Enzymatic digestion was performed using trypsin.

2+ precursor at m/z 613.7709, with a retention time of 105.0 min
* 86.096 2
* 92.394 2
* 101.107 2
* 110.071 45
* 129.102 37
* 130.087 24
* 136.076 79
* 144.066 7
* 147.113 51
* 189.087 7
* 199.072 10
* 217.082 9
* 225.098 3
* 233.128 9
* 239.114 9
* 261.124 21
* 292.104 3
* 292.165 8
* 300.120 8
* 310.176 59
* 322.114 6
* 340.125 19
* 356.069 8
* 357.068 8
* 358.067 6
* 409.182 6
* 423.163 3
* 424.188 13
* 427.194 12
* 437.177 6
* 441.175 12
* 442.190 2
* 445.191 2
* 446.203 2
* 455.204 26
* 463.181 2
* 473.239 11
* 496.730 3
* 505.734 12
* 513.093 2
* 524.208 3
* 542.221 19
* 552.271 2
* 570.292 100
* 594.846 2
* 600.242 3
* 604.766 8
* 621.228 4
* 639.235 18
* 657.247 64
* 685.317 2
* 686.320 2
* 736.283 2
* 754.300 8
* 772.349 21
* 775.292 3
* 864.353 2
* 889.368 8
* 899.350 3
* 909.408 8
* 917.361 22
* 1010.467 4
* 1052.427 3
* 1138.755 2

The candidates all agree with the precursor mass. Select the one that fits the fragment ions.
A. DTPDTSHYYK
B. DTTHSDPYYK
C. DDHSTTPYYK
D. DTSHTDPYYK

DTTHSDPYYK, labeled B. Matched b and y fragment ions: 8 for A, 15 for B, 7 for C and 13 for D.

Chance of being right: 0.99
Assignments: 101.107 [K immonium] | 110.071 [H immonium] | 129.102 [y_1-H2O] | 130.087 [y_1-NH3] | 136.076 [Y immonium] | 147.113 [y_1] | 189.087 [a_2] | 199.072 [b_2-H2O] | 217.082 [b_2] | 225.098 [int(HS)] | 233.128 [int(PY-CO)] | 239.114 [int(TH)] | 261.124 [int(PY)] | 292.165 [y_2-H2O] | 300.120 [b_3-H2O] | 310.176 [y_2] | 322.114 [int(HSD-H2O)] | 340.125 [int(HSD)] | 424.188 [int(PYY)] | 427.194 [int(TTHS)] | 437.177 [b_4-H2O] | 441.175 [int(THSD)] | 446.203 [y_7-H2O++] | 455.204 [y_7++] | 463.181 [int(SDPY)] | 473.239 [y_3] | 496.730 [y_8-H2O++] | 505.734 [y_8++] | 524.208 [b_5-H2O] | 542.221 [b_5] | 570.292 [y_4] | 604.766 [prec-H2O++] | 639.235 [b_6-H2O] | 657.247 [b_6] | 685.317 [y_5] | 736.283 [b_7-H2O] | 754.300 [b_7] | 772.349 [y_6] | 889.368 [a_8] | 899.350 [b_8-H2O] | 909.408 [y_7] | 917.361 [b_8] | 1010.467 [y_8]